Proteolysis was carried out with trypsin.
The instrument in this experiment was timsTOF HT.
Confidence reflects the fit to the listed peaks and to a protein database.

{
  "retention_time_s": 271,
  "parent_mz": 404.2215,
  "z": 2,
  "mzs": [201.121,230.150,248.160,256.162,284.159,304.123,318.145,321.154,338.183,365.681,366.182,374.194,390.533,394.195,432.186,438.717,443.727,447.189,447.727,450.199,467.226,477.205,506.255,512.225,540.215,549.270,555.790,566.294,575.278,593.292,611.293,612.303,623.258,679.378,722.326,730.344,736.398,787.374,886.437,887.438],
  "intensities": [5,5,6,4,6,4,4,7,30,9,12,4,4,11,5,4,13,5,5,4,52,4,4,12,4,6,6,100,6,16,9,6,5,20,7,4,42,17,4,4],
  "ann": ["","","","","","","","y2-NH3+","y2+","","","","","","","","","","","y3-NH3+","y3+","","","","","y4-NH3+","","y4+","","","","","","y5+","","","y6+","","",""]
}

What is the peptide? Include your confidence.
AGLVEYR (confidence 0.99)